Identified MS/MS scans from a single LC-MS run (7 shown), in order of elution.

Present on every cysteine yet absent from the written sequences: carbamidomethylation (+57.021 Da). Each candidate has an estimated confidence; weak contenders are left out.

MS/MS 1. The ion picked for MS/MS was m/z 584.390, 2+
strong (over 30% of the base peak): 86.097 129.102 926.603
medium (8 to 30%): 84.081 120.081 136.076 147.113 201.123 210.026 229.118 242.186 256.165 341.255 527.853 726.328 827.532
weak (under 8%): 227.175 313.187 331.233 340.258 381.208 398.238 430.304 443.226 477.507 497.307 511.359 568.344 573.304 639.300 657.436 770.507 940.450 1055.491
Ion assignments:
147.113 → y1
331.233 → y3
430.304 → y4
657.436 → y6
770.507 → y7
827.532 → y8
926.603 → y9
527.853 → y10²⁺
242.186 → b2
341.255 → b3
511.359 → b5
129.102 → y1-H2O
398.238 → internal VGLQ
84.081 → immonium K-NH3
86.097 → immonium L/I
Leading candidate: LKVGLQVVAIK - 0.90

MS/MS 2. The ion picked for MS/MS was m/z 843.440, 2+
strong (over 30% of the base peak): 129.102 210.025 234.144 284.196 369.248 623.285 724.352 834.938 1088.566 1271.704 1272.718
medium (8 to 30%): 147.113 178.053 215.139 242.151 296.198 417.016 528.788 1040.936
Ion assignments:
147.113 → y1
234.144 → y2
724.352 → y6
1271.704 → y11
623.285 → b6
129.102 → y1-H2O
834.938 → precursor-NH3²⁺
1272.718 → y11 13C
Leading candidate: DNGKHALIIFDDLSK - 0.90

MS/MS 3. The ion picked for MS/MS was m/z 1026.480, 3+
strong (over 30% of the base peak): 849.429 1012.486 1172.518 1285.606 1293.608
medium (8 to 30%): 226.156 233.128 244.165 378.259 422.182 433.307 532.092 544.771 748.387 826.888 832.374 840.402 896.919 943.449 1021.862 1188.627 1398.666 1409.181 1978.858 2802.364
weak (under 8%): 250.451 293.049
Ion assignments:
244.165 → y2
748.387 → y8
849.429 → y9
1012.486 → y10
1172.518 → y11
1285.606 → y12
1398.666 → y13
1409.181 → y25²⁺
840.402 → b14²⁺
896.919 → b15²⁺
226.156 → y2-H2O
233.128 → a2
Leading candidate: YPFTNNLPKPDDNYIICYTSGTTGTPK - 0.90

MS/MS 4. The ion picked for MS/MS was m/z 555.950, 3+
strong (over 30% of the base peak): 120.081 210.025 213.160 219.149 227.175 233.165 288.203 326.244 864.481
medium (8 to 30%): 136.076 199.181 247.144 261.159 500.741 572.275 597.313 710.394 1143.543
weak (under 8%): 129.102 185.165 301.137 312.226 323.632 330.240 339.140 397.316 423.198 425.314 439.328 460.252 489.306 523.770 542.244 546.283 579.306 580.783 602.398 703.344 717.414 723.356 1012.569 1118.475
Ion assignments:
288.203 → y2
460.252 → y4
597.313 → y5
710.394 → y6
1143.543 → y9
572.275 → y9²⁺
703.344 → y11²⁺
261.159 → b2
579.306 → y5-H2O
233.165 → a2
423.198 → internal LHGD
120.081 → immonium F
136.076 → immonium Y
Leading candidate: FLYVSCWLHGDIR - 0.90

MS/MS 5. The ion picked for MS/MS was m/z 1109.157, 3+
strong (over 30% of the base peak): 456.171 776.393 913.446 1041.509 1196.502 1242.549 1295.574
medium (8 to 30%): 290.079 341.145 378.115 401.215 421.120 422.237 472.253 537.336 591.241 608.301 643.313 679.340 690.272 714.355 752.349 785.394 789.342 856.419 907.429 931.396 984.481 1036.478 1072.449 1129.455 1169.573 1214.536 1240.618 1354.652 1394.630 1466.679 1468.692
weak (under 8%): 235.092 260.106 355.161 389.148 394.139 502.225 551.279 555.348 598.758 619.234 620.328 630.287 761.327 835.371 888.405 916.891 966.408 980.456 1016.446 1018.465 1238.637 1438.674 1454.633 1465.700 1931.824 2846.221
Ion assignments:
422.237 → y3
551.279 → y4
608.301 → y5
679.340 → y6
776.393 → y7
907.429 → y8
1036.478 → y9
1196.502 → y10
598.758 → y10²⁺
1295.574 → y11
1394.630 → y12
1465.700 → y13
378.115 → b3
1072.449 → b9
1129.455 → b10
1242.549 → b11
1454.633 → b13
1931.824 → b17
966.408 → b17²⁺
1018.465 → y9-H2O
235.092 → a2
260.106 → internal VC
290.079 → internal CE
341.145 → internal PDQ
355.161 → internal PAGE
389.148 → internal VCE
421.120 → internal CEM
456.171 → internal PDQD
502.225 → internal PAGEF
619.234 → internal PDQDY
630.287 → internal PAGEFQ
690.272 → internal PDQDYA
Leading candidate: MMDIDSEHLGIPDQDYAVVCEMPAGEFQK - 0.99

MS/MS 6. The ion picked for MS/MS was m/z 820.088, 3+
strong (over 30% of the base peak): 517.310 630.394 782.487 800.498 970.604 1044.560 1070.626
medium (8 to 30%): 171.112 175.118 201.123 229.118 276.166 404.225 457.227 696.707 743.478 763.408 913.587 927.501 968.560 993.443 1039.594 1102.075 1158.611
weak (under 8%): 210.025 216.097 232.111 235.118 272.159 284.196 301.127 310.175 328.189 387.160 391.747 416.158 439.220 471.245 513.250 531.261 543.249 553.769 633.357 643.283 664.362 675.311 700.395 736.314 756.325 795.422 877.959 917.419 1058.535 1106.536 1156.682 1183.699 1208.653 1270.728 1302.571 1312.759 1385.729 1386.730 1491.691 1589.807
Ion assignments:
175.118 → y1
276.166 → y2
404.225 → y3
517.310 → y4
630.394 → y5
743.478 → y6
800.498 → y7
913.587 → y8
970.604 → y9
1156.682 → y10
1270.728 → y11
171.112 → b2
272.159 → b3
531.261 → b5
917.419 → b9
1302.571 → b13
782.487 → y7-H2O
391.747 → y7-H2O²⁺
513.250 → b5-H2O
284.196 → internal LGL
301.127 → internal NW
387.160 → internal SNNA
416.158 → internal DNW
Leading candidate: GLTCVSNNAGVDNWGLGLLLQTR - 0.99

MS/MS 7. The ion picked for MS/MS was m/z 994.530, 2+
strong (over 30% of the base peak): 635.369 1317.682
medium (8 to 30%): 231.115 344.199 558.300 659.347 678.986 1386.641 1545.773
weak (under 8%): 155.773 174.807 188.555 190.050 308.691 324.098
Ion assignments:
1317.682 → y13
659.347 → y13²⁺
1545.773 → y15
231.115 → b2
344.199 → b3
558.300 → b5
Leading candidate: MVLVDLPGVISTVTADMAR - 0.90

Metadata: The sample was sourced from Caenorhabditis elegans. Protease: trypsin. Mass spectrometer: Q Exactive.